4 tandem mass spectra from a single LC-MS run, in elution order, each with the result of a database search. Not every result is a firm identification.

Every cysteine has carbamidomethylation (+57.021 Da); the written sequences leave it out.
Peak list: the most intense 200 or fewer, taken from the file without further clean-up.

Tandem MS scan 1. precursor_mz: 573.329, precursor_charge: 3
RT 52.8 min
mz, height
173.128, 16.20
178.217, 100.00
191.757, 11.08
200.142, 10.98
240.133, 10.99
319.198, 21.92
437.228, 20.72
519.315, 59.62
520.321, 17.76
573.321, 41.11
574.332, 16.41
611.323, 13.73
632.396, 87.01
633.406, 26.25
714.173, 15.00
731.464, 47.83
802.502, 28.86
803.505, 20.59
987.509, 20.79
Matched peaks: {"319.198": "y3", "519.315": "y5", "632.396": "y6", "731.464": "y7", "802.502": "y8", "987.509": "b8", "240.133": "b2-H2O", "520.321": "y5 isotope", "803.505": "y8 isotope"}
Shortlist:
1. EKEK(+114.04)VSTAVLSITAK | 0.75
2. EK(+114.04)EKVSTAVLSITAK | 0.15
Positional isomers that this scan does not fully resolve.
Neutral mass: 1716.965 Da

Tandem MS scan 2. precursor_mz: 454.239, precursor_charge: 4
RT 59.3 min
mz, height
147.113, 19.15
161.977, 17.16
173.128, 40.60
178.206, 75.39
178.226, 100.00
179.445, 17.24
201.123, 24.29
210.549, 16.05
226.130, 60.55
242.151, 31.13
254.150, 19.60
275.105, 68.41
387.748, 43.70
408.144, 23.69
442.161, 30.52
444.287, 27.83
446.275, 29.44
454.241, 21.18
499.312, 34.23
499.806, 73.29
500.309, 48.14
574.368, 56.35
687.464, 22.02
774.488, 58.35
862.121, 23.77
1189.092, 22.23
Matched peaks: {"147.113": "y1", "446.275": "y3", "574.368": "y4", "687.464": "y5", "774.488": "y6", "387.748": "y6++", "444.287": "y7++", "408.144": "b3", "499.312": "y8-H2O++", "499.806": "y8-NH3++", "454.241": "parent++++", "173.128": "LS-CO internal", "201.123": "LS internal", "242.151": "IQ internal", "442.161": "DYY internal", "500.309": "y8-NH3++ isotope"}
Shortlist:
1. EDYYDIQLSIKGK(+114.04)K | 0.95
Mods: a diglycine remnant of ubiquitin on K13; Chemical formula: C81H128N20O27; Calculated mass: 1812.9258 Da; Neutral mass: 1812.927 Da

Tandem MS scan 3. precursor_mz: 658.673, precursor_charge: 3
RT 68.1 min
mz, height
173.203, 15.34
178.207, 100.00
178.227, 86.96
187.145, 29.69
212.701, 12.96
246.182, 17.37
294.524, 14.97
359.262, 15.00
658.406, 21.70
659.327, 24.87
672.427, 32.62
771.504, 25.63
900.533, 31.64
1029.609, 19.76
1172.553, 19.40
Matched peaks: {"246.182": "y2", "359.262": "y3", "672.427": "y6", "771.504": "y7", "900.533": "y8"}
Shortlist:
1. ESSK(+114.04)VDANEEVEALIVK | 0.90
Mods: a diglycine remnant of ubiquitin on K4; Chemical formula: C83H140N22O33; Calculated mass: 1972.9953 Da; Neutral mass: 1972.997 Da

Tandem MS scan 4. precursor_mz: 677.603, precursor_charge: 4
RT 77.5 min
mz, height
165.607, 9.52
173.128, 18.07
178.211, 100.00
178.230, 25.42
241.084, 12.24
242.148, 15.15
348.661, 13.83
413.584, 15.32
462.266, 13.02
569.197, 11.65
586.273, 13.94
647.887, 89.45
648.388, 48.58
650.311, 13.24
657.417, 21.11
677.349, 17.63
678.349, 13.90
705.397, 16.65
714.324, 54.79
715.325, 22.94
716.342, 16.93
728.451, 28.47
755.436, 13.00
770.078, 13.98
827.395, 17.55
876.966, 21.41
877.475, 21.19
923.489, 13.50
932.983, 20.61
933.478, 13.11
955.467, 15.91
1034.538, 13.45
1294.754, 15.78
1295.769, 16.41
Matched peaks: {"657.417": "y5", "728.451": "y6", "1294.754": "y10", "647.887": "y10++", "705.397": "y11++", "876.966": "y14++", "586.273": "b5", "714.324": "b6", "827.395": "b7", "955.467": "b8", "242.148": "QL internal", "648.388": "y10++ isotope", "715.325": "b6 isotope", "877.475": "y14++ isotope"}
Shortlist:
1. IPQCSQLQEDVDPQK(+114.04)VAFLLHK | 0.90
Mods: a diglycine remnant of ubiquitin on K15; Chemical formula: C119H191N33O37S; Calculated mass: 2706.3799 Da; Neutral mass: 2706.383 Da

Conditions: This one is from Homo sapiens. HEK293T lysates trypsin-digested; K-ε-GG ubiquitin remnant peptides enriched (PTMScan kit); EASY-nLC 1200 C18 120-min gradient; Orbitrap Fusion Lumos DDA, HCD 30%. Recorded for this sample: strain: HEK293T; material: cells; genotype: mysterin ATPase mutant (K2426A/K2775A) overexpression; extract: K-ε-GG ubiquitin remnant peptide enrichment. Protein digestion was performed with trypsin. MS2 spectra: HCD, acquired on Orbitrap Fusion Lumos.